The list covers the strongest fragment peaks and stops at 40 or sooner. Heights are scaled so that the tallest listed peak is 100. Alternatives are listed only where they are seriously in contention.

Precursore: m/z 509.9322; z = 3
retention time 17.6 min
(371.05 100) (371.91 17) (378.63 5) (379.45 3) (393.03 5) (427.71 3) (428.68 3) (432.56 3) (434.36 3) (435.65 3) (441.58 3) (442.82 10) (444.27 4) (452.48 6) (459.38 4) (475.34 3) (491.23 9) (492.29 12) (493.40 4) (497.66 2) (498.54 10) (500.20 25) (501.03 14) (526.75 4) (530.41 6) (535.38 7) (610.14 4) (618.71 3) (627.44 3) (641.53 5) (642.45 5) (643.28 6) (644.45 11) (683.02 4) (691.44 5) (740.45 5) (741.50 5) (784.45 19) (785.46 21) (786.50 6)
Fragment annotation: 459.38 is y4; 530.41 is y5 +A; 644.45 is y6 +N; 641.53 is b5; 442.82 is b7(2+) +NE; 371.05 is a3
First choice: NRQLENENAALQK
Conf.: 0.99
PTMs: none
Molecular formula: C62H106N22O23
Calculated monoisotopic mass: 1526.7801 Da
Neutral mass: 1526.775 Da

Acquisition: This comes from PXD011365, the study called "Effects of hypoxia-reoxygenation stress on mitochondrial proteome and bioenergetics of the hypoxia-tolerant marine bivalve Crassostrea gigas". The sample comes from Magallana gigas. Sample details: material: gill mitochondria. Proteins were cut into peptides with trypsin. Fragmentation = CID. Fragment masses are of low resolution, good to about 0.5 m/z.